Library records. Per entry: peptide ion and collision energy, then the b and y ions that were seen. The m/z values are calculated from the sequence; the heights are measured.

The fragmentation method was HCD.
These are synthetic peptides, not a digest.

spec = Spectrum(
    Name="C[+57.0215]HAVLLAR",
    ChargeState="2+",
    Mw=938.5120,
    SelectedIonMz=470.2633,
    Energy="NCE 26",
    x=np.array([175.119, 246.156, 298.097, 359.240, 369.134, 383.207, 390.248, 468.202, 472.324, 571.393, 581.286, 642.430, 694.370, 765.408]),
    rel=np.array([129, 40, 648, 81, 224, 12, 393, 95, 276, 408, 43, 1000, 40, 17]),
    ion=["y1", "y2", "b2", "y3", "b3", "b7^2", "y7^2", "b4", "y4", "y5", "b5", "y6", "b6", "b7"]
)

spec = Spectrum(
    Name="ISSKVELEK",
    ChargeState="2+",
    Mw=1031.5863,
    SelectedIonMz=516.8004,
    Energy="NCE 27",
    x=np.array([147.113, 201.123, 276.155, 373.226, 379.226, 389.239, 416.250, 416.742, 443.748, 460.258, 515.319, 518.282, 617.350, 644.361, 745.445, 757.445, 832.477, 886.488, 919.509]),
    rel=np.array([198, 211, 68, 32, 7, 91, 32, 365, 8, 1000, 41, 96, 211, 83, 93, 68, 486, 140, 458]),
    ion=["y1", "b2", "y2", "y6^2", "b7^2", "y3", "b4", "y7^2", "b8^2", "y8^2", "b5", "y4", "y5", "b6", "y6", "b7", "y7", "b8", "y8"]
)

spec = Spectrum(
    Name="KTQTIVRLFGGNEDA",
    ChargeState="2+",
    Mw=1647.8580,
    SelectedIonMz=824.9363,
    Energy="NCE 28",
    x=np.array([205.082, 230.150, 334.124, 358.208, 448.167, 459.256, 470.801, 505.189, 544.335, 562.210, 572.340, 572.846, 601.356, 658.378, 671.409, 709.279, 710.365, 722.899, 760.889, 780.412, 822.363, 827.510, 940.594, 978.464, 1077.532, 1087.662, 1144.684, 1190.616, 1201.705, 1291.664, 1315.748, 1419.723, 1444.791, 1520.770]),
    rel=np.array([75, 164, 44, 87, 31, 72, 16, 54, 90, 169, 146, 47, 38, 188, 105, 121, 26, 496, 33, 1000, 62, 168, 155, 260, 428, 334, 99, 232, 54, 350, 61, 316, 22, 371]),
    ion=["y2", "b2", "y3", "b3", "y4", "b4", "b8^2", "y5", "b9^2", "y6", "b5", "b10^2", "b11^2", "b12^2", "b6", "y7", "y13^2", "b13^2", "y14^2", "b14^2", "y8", "b7", "b8", "y9", "y10", "b9", "b10", "y11", "b11", "y12", "b12", "y13", "b13", "y14"]
)

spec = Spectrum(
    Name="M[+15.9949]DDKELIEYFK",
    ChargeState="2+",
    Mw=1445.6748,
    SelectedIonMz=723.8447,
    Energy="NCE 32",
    x=np.array([147.113, 263.070, 294.181, 374.663, 378.097, 431.205, 457.245, 495.726, 506.192, 535.300, 577.258, 586.287, 592.814, 635.234, 650.327, 699.371, 748.318, 812.455, 861.402, 941.498, 990.445, 1069.593, 1153.508, 1184.620, 1299.647]),
    rel=np.array([768, 319, 1000, 13, 245, 17, 600, 91, 74, 130, 18, 496, 265, 206, 109, 327, 297, 394, 179, 461, 265, 137, 117, 102, 45]),
    ion=["y1", "b2", "y2", "b6^2", "b3", "b7^2", "y3", "b8^2", "b4", "y8^2", "b9^2", "y4", "y9^2", "b5", "y10^2", "y5", "b6", "y6", "b7", "y7", "b8", "y8", "b9", "y9", "y10"]
)

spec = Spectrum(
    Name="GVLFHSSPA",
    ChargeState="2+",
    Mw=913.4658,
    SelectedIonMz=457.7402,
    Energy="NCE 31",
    x=np.array([157.097, 187.108, 270.181, 274.140, 498.231, 641.341, 645.299, 728.373, 758.383]),
    rel=np.array([314, 1000, 99, 40, 182, 83, 194, 188, 294]),
    ion=["b2", "y2", "b3", "y3", "y5", "b6", "y6", "b7", "y7"]
)

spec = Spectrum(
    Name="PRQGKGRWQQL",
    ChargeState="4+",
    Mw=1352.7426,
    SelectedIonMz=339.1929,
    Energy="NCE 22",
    x=np.array([127.584, 132.102, 191.614, 220.124, 254.161, 260.824, 284.172, 312.682, 322.851, 365.537, 382.220, 388.219, 390.733, 394.214, 408.223, 439.241, 483.773, 547.802, 567.336]),
    rel=np.array([6, 110, 9, 7, 31, 13, 38, 7, 44, 557, 43, 43, 27, 13, 1000, 20, 32, 252, 9]),
    ion=["b2^2", "y1", "b3^2", "b4^2", "b2", "b7^3", "b5^2", "b6^2", "b8^3", "b9^3", "b3", "y3", "b7^2", "y6^2", "b10^3", "b4", "b8^2", "b9^2", "b5"]
)

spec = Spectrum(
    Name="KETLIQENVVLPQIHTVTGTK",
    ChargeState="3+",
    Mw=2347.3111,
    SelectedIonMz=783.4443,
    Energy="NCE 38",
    x=np.array([147.113, 248.160, 258.145, 305.182, 357.213, 359.193, 372.206, 406.230, 421.735, 472.277, 478.756, 492.777, 505.298, 528.290, 541.304, 585.361, 606.346, 713.419, 743.405, 842.462, 856.489, 956.505, 984.547, 1055.573, 1081.600, 1154.642, 1194.684, 1267.726, 1293.753]),
    rel=np.array([227, 77, 167, 140, 45, 149, 38, 327, 29, 255, 32, 33, 246, 129, 310, 440, 496, 215, 656, 302, 382, 667, 136, 544, 1000, 199, 190, 33, 81]),
    ion=["y1", "y2", "b2", "y3", "b6^2", "b3", "y7^2", "y4", "b7^2", "b4", "b8^2", "y9^2", "y5", "b9^2", "y10^2", "b5", "y6", "b6", "y7", "b7", "y8", "b8", "y9", "b9", "y10", "b10", "y11", "b11", "y12"]
)

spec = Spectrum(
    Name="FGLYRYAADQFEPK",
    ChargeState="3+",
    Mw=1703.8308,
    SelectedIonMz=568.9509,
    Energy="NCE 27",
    x=np.array([147.113, 205.097, 244.166, 260.642, 318.181, 319.176, 324.671, 373.208, 382.185, 400.708, 417.703, 436.227, 471.745, 520.277, 529.259, 593.288, 612.804, 637.346, 648.335, 666.822, 694.336, 731.344, 750.878, 763.362, 779.388, 800.409, 834.399, 871.446, 905.436, 942.483, 1057.510, 1068.500, 1185.569, 1332.637]),
    rel=np.array([19, 158, 308, 3, 31, 16, 8, 17, 9, 9, 7, 25, 12, 76, 25, 32, 55, 21, 77, 12, 382, 6, 426, 95, 1000, 12, 84, 37, 19, 29, 21, 9, 21, 3]),
    ion=["y1", "b2", "y2", "y4^2", "b3", "b5^2", "y5^2", "y3", "y6^2", "b6^2", "y7^2", "b7^2", "b8^2", "y4", "b9^2", "b10^2", "y10^2", "b5", "y5", "b11^2", "y11^2", "b12^2", "y12^2", "y6", "y13^2", "b6", "y7", "b7", "y8", "b8", "b9", "y9", "b10", "b11"]
)

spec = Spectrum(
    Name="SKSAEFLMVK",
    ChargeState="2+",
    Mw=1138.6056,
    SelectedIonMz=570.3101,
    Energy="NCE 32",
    x=np.array([147.113, 216.134, 246.181, 303.166, 374.203, 377.222, 382.203, 419.231, 447.723, 490.306, 503.246, 526.794, 637.374, 650.314, 763.398, 766.417, 837.454, 894.439, 924.486, 993.507, 1052.581]),
    rel=np.array([304, 597, 168, 99, 23, 194, 8, 5, 5, 94, 49, 132, 126, 27, 76, 116, 205, 73, 1000, 43, 4]),
    ion=["y1", "b2", "y2", "b3", "b4", "y3", "b7^2", "y7^2", "b8^2", "y4", "b5", "y9^2", "y5", "b6", "b7", "y6", "y7", "b8", "y8", "b9", "y9"]
)

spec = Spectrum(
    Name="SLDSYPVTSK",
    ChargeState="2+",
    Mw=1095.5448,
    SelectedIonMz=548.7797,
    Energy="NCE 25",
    x=np.array([147.113, 201.123, 234.145, 266.160, 316.150, 335.193, 347.692, 403.182, 434.261, 448.722, 505.264, 531.314, 566.246, 663.298, 694.377, 762.367, 781.409, 863.415, 896.436, 950.447, 1009.520]),
    rel=np.array([8, 417, 23, 1, 145, 63, 5, 44, 9, 10, 21, 354, 21, 7, 122, 3, 245, 3, 1000, 1, 6]),
    ion=["y1", "b2", "y2", "y5^2", "b3", "y3", "y6^2", "b4", "y4", "y8^2", "y9^2", "y5", "b5", "b6", "y6", "b7", "y7", "b8", "y8", "b9", "y9"]
)

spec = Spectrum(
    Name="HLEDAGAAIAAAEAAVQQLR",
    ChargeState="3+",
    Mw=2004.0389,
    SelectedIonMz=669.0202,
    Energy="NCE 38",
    x=np.array([175.119, 251.150, 288.203, 347.661, 383.180, 416.262, 439.722, 475.241, 495.220, 510.759, 544.320, 546.278, 566.257, 623.278, 643.389, 694.315, 714.426, 765.353, 785.463, 878.437, 914.505, 949.474, 985.543, 1020.511, 1056.580, 1127.617]),
    rel=np.array([342, 186, 99, 117, 270, 110, 407, 433, 51, 217, 216, 79, 49, 94, 266, 331, 426, 1000, 333, 166, 305, 94, 215, 69, 169, 132]),
    ion=["y1", "b2", "y2", "b7^2", "b8^2", "y3", "b9^2", "b10^2", "b4", "b11^2", "y4", "b12^2", "b5", "b6", "y5", "b7", "y6", "b8", "y7", "b9", "y8", "b10", "y9", "b11", "y10", "y11"]
)